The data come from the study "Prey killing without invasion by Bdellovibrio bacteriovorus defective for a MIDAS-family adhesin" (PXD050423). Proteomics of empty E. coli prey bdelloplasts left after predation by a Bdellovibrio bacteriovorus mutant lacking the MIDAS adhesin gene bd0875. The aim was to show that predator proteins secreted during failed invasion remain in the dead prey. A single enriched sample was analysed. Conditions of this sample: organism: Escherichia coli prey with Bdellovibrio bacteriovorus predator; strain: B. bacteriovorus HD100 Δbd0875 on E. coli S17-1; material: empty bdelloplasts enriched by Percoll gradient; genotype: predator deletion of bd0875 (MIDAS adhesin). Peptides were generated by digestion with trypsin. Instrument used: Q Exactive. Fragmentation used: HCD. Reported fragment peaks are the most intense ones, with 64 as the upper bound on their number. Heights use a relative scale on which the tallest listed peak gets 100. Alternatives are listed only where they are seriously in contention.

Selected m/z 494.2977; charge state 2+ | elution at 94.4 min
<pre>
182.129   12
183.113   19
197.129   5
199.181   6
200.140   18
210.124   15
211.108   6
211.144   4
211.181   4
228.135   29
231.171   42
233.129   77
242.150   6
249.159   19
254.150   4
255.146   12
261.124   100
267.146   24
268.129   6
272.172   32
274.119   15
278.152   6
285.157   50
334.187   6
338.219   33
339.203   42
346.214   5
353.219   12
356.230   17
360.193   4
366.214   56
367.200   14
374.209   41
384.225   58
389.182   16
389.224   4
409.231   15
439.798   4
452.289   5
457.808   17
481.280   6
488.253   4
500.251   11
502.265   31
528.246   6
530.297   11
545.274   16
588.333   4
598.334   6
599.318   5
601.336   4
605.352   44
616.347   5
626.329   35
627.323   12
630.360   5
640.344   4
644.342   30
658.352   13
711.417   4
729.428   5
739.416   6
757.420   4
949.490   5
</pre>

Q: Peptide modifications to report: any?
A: No modifications to list.

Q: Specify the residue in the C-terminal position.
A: Residue: valine (V).

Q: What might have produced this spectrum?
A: QVGVPYIIV
Conf.: 0.99
Lower-ranked matches: none found

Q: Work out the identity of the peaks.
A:
200.140 → a2
210.124 → b2-H2O
211.108 → b2-NH3
228.135 → b2
231.171 → y2
254.150 → internal GVP
267.146 → b3-H2O
268.129 → b3-NH3
285.157 → b3
353.219 → internal VGVP
356.230 → a4
360.193 → internal VPY
366.214 → b4-H2O
367.200 → b4-NH3
374.209 → internal PYI
384.225 → b4
481.280 → b5
616.347 → a6
626.329 → b6-H2O
644.342 → b6
729.428 → a7
739.416 → b7-H2O
757.420 → b7